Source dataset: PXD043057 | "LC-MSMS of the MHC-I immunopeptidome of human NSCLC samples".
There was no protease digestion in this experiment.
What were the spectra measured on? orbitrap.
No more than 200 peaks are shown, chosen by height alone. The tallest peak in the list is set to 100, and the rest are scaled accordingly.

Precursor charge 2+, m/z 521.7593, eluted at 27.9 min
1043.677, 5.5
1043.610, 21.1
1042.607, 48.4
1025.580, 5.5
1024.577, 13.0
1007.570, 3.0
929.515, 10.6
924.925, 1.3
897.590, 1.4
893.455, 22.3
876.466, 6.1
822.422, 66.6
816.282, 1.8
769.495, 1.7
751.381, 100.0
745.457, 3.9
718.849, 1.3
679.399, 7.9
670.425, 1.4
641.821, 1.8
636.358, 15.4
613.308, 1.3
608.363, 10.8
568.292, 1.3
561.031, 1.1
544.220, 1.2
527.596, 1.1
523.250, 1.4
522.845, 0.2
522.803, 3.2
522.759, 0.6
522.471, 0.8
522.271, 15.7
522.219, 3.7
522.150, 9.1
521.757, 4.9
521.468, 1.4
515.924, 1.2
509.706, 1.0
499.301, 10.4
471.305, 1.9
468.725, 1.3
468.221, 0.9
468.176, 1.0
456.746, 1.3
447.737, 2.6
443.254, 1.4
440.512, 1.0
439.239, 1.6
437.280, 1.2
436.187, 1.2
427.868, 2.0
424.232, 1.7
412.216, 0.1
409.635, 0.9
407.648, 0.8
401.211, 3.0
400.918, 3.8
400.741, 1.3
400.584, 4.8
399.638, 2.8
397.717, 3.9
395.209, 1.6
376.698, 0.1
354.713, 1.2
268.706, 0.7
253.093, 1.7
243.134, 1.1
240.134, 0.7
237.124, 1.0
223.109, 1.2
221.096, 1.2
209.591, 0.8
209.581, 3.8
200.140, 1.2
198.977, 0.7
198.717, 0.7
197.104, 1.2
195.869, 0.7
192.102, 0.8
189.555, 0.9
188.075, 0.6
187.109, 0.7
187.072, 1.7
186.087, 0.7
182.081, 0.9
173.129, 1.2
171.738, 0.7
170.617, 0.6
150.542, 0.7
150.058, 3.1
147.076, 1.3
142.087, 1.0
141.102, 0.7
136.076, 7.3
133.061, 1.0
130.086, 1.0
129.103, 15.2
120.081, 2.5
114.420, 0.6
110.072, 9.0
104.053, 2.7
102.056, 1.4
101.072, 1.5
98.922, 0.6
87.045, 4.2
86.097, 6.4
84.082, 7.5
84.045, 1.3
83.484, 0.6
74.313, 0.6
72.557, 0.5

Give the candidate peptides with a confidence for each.
GRTALHDAAM [high, 99%]

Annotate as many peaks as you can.
86.097 imm. L/I, 104.053 imm. M, 110.072 imm. H, 150.058 y1, 187.072 int DA, 188.075 int DA 13C, 197.104 b2-NH3, 221.096 y2, 253.093 int HD, 471.305 a5, 499.301 b5, 521.757 precursor++, 544.220 y5, 608.363 a6, 636.358 b6, 751.381 b7, 822.422 b8, 893.455 b9

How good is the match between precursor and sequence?
The calculated value is m/z 521.7586, and the resulting error is +1.4 ppm.

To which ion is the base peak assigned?
m/z 751.381 is assigned as b7, that is, the first 7 residues (GRTALHD), charge 1+.

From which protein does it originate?
Uveal autoantigen with coiled-coil domains and ankyrin repeats (UACA, Q9BZF9), residues 134 to 143.

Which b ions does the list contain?
b5, b6, b7, b8 and b9.